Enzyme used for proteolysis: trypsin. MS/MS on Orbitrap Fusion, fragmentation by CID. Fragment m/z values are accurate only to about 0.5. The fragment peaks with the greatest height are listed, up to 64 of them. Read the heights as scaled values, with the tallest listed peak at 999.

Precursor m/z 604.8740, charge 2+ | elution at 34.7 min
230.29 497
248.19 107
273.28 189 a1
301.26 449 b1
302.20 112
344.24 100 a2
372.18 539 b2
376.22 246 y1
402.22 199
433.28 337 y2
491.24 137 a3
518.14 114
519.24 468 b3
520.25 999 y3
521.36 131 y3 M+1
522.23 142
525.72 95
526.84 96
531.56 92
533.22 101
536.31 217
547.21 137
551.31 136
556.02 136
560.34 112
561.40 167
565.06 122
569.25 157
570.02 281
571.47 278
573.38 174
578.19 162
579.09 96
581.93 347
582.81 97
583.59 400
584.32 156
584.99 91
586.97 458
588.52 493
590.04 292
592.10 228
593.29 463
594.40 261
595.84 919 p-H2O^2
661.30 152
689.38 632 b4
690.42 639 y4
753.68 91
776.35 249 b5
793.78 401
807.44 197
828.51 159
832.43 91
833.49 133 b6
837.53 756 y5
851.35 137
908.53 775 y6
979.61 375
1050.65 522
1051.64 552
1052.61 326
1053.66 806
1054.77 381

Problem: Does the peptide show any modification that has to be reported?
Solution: Yes, as follows: a TMT 6/10/11-plex tag on the N-terminus, acetylation on K4 and a TMT 6/10/11-plex tag on K7.

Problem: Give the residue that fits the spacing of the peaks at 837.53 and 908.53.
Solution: That is a gap of 71.00, so it matches alanine (A) (residue mass 71.04).

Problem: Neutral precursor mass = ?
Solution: 1207.733 Da, which is the difference m/z − 1.00728 multiplied by 2.

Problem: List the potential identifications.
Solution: (tmt)-AAFK(ac)SGK(tmt) [99%]

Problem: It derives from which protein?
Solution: Retinoic acid-induced protein 1 (RAI1, Q7Z5J4), residues 1090 to 1096.

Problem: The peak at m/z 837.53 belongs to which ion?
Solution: Assignment for m/z 837.53: y5, i.e. the last 5 residues (FKSGK), charge 1+.